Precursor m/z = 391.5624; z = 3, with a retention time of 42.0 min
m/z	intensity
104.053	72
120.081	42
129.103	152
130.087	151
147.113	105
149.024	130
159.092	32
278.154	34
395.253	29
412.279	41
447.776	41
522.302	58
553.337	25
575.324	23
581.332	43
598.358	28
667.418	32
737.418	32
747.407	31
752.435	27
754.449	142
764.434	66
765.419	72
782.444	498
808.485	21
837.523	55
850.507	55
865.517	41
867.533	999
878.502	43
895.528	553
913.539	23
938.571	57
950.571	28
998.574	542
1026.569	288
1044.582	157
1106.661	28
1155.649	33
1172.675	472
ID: RVRWPSLMK 99%
Mods: none | Formula: C53H89N17O11S | Theoretical neutral mass: 1171.6648 Da | Precursor mass error: +0.5 ppm | Bond coverage: 5 of 8 | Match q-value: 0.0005 | Source protein: F-box only protein 21 (FBXO21, O94952) | Organism: Homo sapiens | Order not fixed by the main ion series: R1-R3, P5-S6
What each peak is: a7+ at 867.533 | b7+ at 895.528 | a8+ at 998.574 | b6+ at 782.444 | prec+ at 1172.675 | b8+ at 1026.569 | y1-H2O+ at 129.103 | y1-NH3+ at 130.087 | a6+ at 754.449 | y1+ at 147.113 | b6-NH3+ at 765.419 | imm. M at 104.053 | b6-H2O+ at 764.434 | b7-NH3+ at 878.502 | b4-NH3+ at 581.332 | b3+ at 412.279 | y2+ at 278.154 | imm. W at 159.092 | b3-NH3+ at 395.253 | b4+ at 598.358 | y5+ at 575.324

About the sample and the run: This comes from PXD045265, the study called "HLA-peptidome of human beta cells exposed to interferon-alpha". Species: Homo sapiens. HLA-I immunoprecipitation with W6/32 antibody, peptides eluted in 10% acetic acid, fractionated by RP-HPLC (odd/even pools), analysed on Ultimate 3000 RSLCnano with Fusion Lumos, C18 column, DDA, label-free. The sample: strain: ECN90 beta-cell line; material: pancreatic beta cells; treatment: interferon-alpha; fraction: odd HPLC fractions pool. The peptides were measured without protease digestion.